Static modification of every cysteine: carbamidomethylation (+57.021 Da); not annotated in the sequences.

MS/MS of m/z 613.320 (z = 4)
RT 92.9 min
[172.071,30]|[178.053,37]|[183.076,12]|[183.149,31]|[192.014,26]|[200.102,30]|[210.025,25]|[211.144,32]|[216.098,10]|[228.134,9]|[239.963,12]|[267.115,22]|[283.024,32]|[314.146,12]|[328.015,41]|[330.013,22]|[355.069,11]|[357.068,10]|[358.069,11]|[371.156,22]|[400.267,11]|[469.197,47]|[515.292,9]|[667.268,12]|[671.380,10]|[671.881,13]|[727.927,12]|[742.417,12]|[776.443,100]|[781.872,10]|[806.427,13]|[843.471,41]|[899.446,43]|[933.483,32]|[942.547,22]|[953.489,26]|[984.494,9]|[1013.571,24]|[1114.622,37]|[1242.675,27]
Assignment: AQNPSGESQPLVQTAVTNIDRPK
Chance of being right: 0.99
Elemental formula: C103H172N32O37 | Theoretical neutral mass: 2449.2561 Da | Backbone bonds with an ion: 13 of 22 | Precursor neutral mass: 2449.251 Da
Peak assignments:
183.08	b2-NH3
200.10	b2
314.15	b3
371.16	internal-PSGE
400.27	y3
515.29	y4
667.27	b7-NH3
671.38	y12 2+
671.88	y12 2+ iso1
727.93	y13 2+
742.42	y6
776.44	y14 2+
843.47	y7
942.55	y8
1013.57	y9
1114.62	y10
1242.68	y11

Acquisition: Sample species: Homo sapiens. Sample conditions: material: saphenous vein tissue; clinical group: varicose vein; extract: 4 M guanidine hydrochloride extract. Method used for fragmentation: HCD.